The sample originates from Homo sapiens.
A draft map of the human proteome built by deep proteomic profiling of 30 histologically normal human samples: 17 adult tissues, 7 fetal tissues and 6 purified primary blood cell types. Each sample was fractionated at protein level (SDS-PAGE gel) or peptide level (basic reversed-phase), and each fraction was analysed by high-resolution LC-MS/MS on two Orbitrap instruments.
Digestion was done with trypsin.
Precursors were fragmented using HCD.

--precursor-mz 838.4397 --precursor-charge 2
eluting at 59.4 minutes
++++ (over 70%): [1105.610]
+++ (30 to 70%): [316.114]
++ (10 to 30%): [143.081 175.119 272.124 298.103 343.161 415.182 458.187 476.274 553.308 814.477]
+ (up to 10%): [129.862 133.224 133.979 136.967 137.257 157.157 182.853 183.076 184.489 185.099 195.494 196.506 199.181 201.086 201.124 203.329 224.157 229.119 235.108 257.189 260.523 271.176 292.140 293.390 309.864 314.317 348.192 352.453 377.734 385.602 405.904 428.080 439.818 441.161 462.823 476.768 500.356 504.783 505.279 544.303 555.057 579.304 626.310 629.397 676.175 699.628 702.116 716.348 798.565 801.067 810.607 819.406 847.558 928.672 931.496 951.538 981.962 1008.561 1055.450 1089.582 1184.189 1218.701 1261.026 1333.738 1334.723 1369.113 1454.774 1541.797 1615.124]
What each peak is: 175.119 is y1 +R | 500.356 is y4 +VLI | 629.397 is y5 +E | 814.477 is y7 +GQ | 951.538 is y8 +H | 476.274 is y8++ | 1008.561 is y9 +G | 504.783 is y9++ | 1105.610 is y10 +P | 553.308 is y10++ | 1218.701 is y11 +I | 143.081 is b1 +(+43.01)-V | 272.124 is b2 +E | 343.161 is b3 +A | 458.187 is b4 +D | 271.176 is y2-NH3 | 544.303 is y10-H2O++ | 183.076 is internal EA-H2O | 201.086 is internal EA | 201.124 is internal DI-CO | 229.119 is internal DI | 292.140 is internal PGH | 298.103 is internal EAD-H2O | 316.114 is internal EAD
Peptide matches:
1. (+43.01)-VEADIPGHGQEVLIR | 0.99
Formula: C72H118N22O24; Theoretical neutral mass: 1674.8689 Da; Precursor mass error: -2.4 ppm; Bond coverage: 11 of 14; Protein: Myoglobin (MB, P02144); Species: Homo sapiens; Neutral mass: 1674.865 Da; Residues the ladder does not order: G9-Q10, V12-I14